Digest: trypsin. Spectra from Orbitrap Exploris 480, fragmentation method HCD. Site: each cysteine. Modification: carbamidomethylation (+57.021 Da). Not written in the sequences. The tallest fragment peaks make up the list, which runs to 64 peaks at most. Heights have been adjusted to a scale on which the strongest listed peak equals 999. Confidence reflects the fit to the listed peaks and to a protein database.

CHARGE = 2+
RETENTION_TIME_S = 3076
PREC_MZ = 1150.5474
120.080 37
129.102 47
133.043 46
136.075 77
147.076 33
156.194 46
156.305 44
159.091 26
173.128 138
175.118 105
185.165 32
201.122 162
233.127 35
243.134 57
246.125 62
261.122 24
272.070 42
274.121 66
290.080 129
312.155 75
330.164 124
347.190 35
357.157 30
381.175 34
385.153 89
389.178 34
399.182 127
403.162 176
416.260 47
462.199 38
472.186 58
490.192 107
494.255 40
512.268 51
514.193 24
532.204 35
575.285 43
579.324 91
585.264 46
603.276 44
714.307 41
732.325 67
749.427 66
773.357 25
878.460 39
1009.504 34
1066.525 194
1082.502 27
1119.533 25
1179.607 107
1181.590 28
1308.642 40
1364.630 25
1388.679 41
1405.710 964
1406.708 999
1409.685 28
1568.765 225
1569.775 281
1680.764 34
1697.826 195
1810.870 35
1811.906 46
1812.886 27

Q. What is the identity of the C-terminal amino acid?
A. Arginine (R)

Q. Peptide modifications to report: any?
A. Nope.

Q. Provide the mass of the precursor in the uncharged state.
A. The value is 2299.080 Da, the product of (m/z − 1.00728) and 2.

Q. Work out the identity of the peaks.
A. 175.118 [y(1)+] | 416.260 [y(3)+] | 579.324 [y(4)+] | 749.427 [y(6)+] | 878.460 [y(7)+] | 1009.504 [y(8)+] | 1066.525 [y(9)+] | 1179.607 [y(10)+] | 1308.642 [y(11)+] | 1405.710 [y(12)+] | 1568.765 [y(13)+] | 1697.826 [y(14)+] | 1810.870 [y(15)+] | 201.122 [b(2)+] | 330.164 [b(3)+] | 490.192 [b(4)+] | 603.276 [b(5)+] | 732.325 [b(6)+] | 1388.679 [y(12)-NH3+] | 1680.764 [y(14)-NH3+] | 312.155 [b(3)-H2O+] | 472.186 [b(4)-H2O+] | 585.264 [b(5)-H2O+] | 714.307 [b(6)-H2O+] | 173.128 [a(2)+] | 462.199 [a(4)+] | 575.285 [a(5)+] | 233.127 [int(YP-CO)] | 243.134 [int(IE)] | 246.125 [int(CI-CO)] | 261.122 [int(YP)] | 272.070 [int(EC-H2O)] | 274.121 [int(CI)] | 290.080 [int(EC)] | 385.153 [int(IEC-H2O)] | 403.162 [int(IEC)] | 532.204 [int(ECIE)] | 133.043 [imm C(cam)] | 136.075 [imm Y] | 1406.708 [y(12)+ isotope] | 1569.775 [y(13)+ isotope]

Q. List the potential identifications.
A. SIECIEYPELGMEAVYQIR (firm)